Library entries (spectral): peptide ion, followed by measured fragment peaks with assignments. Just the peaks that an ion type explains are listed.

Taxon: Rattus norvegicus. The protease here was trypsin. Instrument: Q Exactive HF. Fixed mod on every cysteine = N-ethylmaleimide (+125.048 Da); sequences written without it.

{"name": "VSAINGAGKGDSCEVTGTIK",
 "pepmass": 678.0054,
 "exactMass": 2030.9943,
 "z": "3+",
 "m_z": [141.065,147.112,157.133,159.076,159.112,169.097,185.127,186.123,187.107,201.122,228.133,240.134,243.107,258.145,260.195,343.233,418.264,519.314,618.374,710.337,745.857,774.366,822.385,822.879,831.396,887.932,923.446,958.451,966.966,1062.511,1216.538,1234.556,1419.676],
 "y": [13.0,50.2,41.9,32.4,38.8,65.9,17.0,34.4,33.1,13.5,24.7,100.0,16.4,28.5,22.1,15.7,19.9,35.1,16.2,26.1,16.0,38.3,13.7,24.8,61.6,14.4,25.4,13.9,35.0,28.7,15.9,63.2,13.5],
 "label": ["internal SA-H2O","y1","internal AI-CO","internal SA","a2","b2-H2O","internal AI","internal GK","b2","y4-NH3++","internal IN","b3-H2O","internal NGA","b3","y2","y3-H2O","y4","y5","y6","y13++","y14++","y15++","y16-H2O++","y16-NH3++","y16++","y17++","y18++","y8-NH3","y19++","y9","y11-H2O","y11","y13"]}
ID confidence: confident

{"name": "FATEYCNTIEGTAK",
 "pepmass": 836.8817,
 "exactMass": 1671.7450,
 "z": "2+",
 "m_z": [120.081,129.102,130.086,136.075,147.113,155.080,173.091,191.117,201.123,203.102,213.085,215.139,218.149,219.112,231.097,302.151,319.196,320.159,358.207,376.219,431.190,487.255,505.262,618.347,718.825,719.385,833.439,1043.486,1044.449,1061.487,1206.551,1207.540,1224.553,1353.591,1454.628],
 "y": [100.0,81.9,10.9,42.7,22.0,7.5,6.8,63.8,11.7,29.4,10.5,8.6,14.8,69.3,41.9,22.8,9.7,21.0,9.0,37.0,13.1,8.4,37.2,9.2,8.6,15.6,34.6,7.3,5.9,51.0,6.1,7.6,62.1,18.4,18.8],
 "label": ["immonium F","y1-H2O","y1-NH3","immonium Y","y1","internal AT-H2O","internal AT","a2","y2-NH3","internal TE-CO","internal TE-H2O","internal TI","y2","b2","internal TE","b3-H2O","y3","b3","y4-H2O","y4","b4-H2O","y5-H2O","y5","y6","y12-H2O++","y7","y8","y9-H2O","y9-NH3","y9","y10-H2O","y10-NH3","y10","y11","y12"]}
ID confidence: confident